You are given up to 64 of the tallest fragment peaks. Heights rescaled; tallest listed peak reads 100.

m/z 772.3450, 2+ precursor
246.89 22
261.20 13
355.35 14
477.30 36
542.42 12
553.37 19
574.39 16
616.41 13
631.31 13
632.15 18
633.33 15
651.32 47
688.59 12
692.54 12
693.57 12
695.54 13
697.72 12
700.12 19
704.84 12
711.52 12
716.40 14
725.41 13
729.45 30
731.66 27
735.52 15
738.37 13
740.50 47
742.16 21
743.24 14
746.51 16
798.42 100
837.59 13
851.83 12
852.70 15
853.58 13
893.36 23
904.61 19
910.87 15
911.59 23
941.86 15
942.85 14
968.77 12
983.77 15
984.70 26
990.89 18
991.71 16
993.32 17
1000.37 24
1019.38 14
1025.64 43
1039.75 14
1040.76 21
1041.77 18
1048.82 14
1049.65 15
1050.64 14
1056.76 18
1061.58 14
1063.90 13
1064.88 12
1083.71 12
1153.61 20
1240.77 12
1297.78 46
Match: M[Oxidation]VGSQNIFC[Propionamide]SENK, probability 75% / something unlisted, probability 25%
Precursor neutral mass: 1542.675 Da
Ion assignments:
261.20 y2 +NK
477.30 y4 +SE
651.32 y5 +C[Propionamide]
798.42 y6 +F
911.59 y7 +I
1025.64 y8 +N
1153.61 y9 +Q
1240.77 y10 +S
1297.78 y11 +G
746.51 b7
893.36 b8 +F
729.45 b7-NH3
1049.65 b9-H2O

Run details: Species of origin: Ovis aries. Sample conditions: strain: Ile-de-France; material: granulosa cells from preovulatory follicles; fraction: gel band 3. Enzyme used for proteolysis: trypsin. Analysis was carried out on LTQ Orbitrap Velos. MS2 resolution: low (0.5 m/z tolerance).